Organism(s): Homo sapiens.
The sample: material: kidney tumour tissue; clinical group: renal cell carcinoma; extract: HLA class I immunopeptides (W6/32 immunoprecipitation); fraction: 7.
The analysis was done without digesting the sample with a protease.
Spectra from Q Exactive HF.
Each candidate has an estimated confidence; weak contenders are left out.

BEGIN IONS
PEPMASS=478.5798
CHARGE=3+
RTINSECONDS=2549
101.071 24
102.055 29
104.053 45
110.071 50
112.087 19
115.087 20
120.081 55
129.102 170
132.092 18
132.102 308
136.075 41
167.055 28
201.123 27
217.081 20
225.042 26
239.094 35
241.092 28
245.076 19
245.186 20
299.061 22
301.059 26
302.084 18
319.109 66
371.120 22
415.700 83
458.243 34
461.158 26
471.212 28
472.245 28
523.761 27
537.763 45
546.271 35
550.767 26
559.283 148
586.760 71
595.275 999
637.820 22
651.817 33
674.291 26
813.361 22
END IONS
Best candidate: REMQERIMDLL 99%
Chemical formula: C59H104N18O19S2
Precursor mass error: +0.6 ppm
Explained intensity: 63%
Bond coverage: 6 of 10
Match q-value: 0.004
Measured neutral mass: 1432.718 Da
Residues whose order the peaks leave open: R1-E5
Ion assignments: 101.07 (imm. Q), 102.06 (imm. E), 104.05 (imm. M), 112.09 (imm. R-NH3), 132.10 (y1), 245.19 (y2), 415.70 (b6++), 472.25 (b7++), 537.76 (b8++), 586.76 (b9-NH3++), 595.28 (b9++), 651.82 (b10++), 674.29 (b5), 813.36 (b6-NH3)